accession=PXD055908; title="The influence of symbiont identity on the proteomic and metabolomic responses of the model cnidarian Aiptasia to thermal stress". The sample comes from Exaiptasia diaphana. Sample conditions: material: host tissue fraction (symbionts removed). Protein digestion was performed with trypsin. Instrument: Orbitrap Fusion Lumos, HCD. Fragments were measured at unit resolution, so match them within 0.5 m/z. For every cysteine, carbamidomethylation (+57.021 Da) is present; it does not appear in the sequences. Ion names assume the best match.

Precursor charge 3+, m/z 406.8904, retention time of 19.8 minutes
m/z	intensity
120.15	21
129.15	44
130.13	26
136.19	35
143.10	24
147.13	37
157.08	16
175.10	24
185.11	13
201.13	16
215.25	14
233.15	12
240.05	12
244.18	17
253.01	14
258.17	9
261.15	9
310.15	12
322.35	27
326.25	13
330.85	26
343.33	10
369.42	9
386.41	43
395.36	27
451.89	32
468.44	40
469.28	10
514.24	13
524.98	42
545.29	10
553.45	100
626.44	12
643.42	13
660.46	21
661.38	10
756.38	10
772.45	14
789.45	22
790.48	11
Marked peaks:
175.10: y1
343.33: y3
643.42: y6
322.35: y6^2
772.45: y7
386.41: y7^2
468.44: y8^2
524.98: y9^2
553.45: y10^2
369.42: y10^3
157.08: y1-H2O
326.25: y3-NH3
143.10: a2
136.19: immonium Y
Rank 1: LGLYEGSRPAR (99%)
Elemental formula: C53H87N17O16; Calculated mass: 1217.6517 Da; Bonds covered: 7 of 10; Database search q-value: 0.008; From protein: 40S ribosomal protein S24 (A0A913WTP6); Protein's organism: Exaiptasia diaphana; Neutral mass: 1217.649 Da